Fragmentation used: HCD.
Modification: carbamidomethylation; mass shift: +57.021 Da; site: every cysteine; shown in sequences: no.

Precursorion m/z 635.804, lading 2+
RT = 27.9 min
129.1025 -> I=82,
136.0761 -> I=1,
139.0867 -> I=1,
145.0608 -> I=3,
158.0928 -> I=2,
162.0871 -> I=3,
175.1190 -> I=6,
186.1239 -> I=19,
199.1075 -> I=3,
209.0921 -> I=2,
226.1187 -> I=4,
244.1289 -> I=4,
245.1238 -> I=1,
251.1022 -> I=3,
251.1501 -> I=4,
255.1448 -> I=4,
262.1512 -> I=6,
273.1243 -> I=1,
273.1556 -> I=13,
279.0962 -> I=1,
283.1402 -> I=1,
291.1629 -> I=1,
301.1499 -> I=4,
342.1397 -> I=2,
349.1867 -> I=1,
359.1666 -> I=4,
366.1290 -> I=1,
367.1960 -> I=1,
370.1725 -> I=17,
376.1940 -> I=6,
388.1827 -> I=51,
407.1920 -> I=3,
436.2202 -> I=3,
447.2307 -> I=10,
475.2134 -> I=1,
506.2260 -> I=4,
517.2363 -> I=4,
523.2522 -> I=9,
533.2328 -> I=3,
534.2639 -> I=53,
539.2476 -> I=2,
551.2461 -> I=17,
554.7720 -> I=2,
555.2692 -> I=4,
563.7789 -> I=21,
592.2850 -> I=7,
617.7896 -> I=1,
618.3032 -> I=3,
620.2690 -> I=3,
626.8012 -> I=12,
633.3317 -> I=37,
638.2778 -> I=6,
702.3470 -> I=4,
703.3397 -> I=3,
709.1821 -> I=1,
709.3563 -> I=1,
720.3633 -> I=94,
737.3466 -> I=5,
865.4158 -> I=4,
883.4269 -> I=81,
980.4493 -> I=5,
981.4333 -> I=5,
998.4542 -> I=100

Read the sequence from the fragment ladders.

The precursor m/z of 635.804 at charge 2+ translates to a neutral mass of 1269.593 Da.

y ions: C-terminus first, starting mass water plus a proton (19.018):
y1 175.1190: +156.1012 = R
y2 262.1512: +87.0322 = S
y3 376.1940: +114.0428 = N
y4 447.2307: +71.0367 = A
y5 534.2639: +87.0332 = S
y6 633.3317: +99.0678 = V
y7 720.3633: +87.0316 = S
y8 883.4269: +163.0636 = Y
y9 998.4542: +115.0273 = D
How far from the last y ion to MH+? 272.15 = residues left unassigned

b ladder (N-terminus first), start = proton (1.007):
b2 145.0608: +144.0535 = a gap (could be G + S, in either order)
b3 273.1556: +128.0948 = K
b4 388.1827: +115.0271 = D
b5 551.2461: +163.0634 = Y
b6 638.2778: +87.0317 = S
b7 737.3466: +99.0688 = V

The steps fix [gap 144.0535]KDYSVSANSR, where a mass stands for residues that they leave open.

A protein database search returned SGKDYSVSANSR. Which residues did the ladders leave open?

144.0535 = SG (calculated 144.053)
The peptide's calculated mass is 1269.595 Da.

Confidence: almost certain, 99%
Marked peaks: [(136.0761, "imm Y"), (145.0608, "b2"), (158.0928, "y1-NH3"), (175.1190, "y1"), (186.1239, "int(GK)"), (244.1289, "int(KD)"), (245.1238, "y2-NH3"), (251.1022, "int(YS)"), (255.1448, "b3-H2O"), (262.1512, "y2"), (273.1556, "b3"), (279.0962, "int(DY)"), (301.1499, "int(GKD)"), (359.1666, "y3-NH3"), (366.1290, "int(DYS)"), (370.1725, "b4-H2O"), (376.1940, "y3"), (388.1827, "b4"), (407.1920, "int(KDY)"), (447.2307, "y4"), (517.2363, "y5-NH3"), (523.2522, "a5"), (533.2328, "b5-H2O"), (534.2639, "y5"), (551.2461, "b5"), (554.7720, "y10-H2O++"), (555.2692, "y10-NH3++"), (563.7789, "y10++"), (592.2850, "y11++"), (620.2690, "b6-H2O"), (626.8012, "parent-H2O++"), (633.3317, "y6"), (638.2778, "b6"), (702.3470, "y7-H2O"), (703.3397, "y7-NH3"), (709.3563, "a7"), (720.3633, "y7"), (737.3466, "b7"), (865.4158, "y8-H2O"), (883.4269, "y8"), (980.4493, "y9-H2O"), (981.4333, "y9-NH3"), (998.4542, "y9")]